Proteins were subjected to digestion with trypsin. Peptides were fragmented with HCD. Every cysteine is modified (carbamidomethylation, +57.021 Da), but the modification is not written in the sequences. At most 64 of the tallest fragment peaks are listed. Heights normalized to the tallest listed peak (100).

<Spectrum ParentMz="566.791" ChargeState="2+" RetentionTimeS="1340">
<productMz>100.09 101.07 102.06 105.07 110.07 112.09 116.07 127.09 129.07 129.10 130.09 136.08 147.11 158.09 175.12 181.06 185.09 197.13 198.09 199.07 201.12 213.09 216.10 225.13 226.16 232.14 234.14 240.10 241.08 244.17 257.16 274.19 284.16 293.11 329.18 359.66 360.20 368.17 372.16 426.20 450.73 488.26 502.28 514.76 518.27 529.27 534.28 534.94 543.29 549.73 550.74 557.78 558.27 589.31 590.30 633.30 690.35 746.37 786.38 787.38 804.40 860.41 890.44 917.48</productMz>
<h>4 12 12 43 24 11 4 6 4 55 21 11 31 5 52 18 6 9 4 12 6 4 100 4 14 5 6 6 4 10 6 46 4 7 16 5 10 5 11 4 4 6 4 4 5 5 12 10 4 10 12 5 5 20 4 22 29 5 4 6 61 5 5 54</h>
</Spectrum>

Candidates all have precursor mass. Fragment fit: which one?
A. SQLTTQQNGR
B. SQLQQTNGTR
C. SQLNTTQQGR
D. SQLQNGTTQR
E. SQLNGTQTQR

Answer: C
Matched b and y ions per candidate: 6 for A, 5 for B, 10 for C, 5 for D and 6 for E.

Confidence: very strong
Fragment matches: 101.07: imm(Q) | 112.09: imm(R-NH3) | 158.09: y1-NH3+ | 175.12: y1+ | 198.09: b2-H2O+ | 199.07: b2-NH3+ | 216.10: b2+ | 232.14: y2+ | 329.18: b3+ | 360.20: y3+ | 426.20: b4-NH3+ | 450.73: y8-NH3++ | 488.26: y4+ | 514.76: y9-NH3++ | 557.78: p-H2O++ | 558.27: p-NH3++ | 589.31: y5+ | 690.35: y6+ | 786.38: y7-H2O+ | 787.38: y7-NH3+ | 804.40: y7+ | 917.48: y8+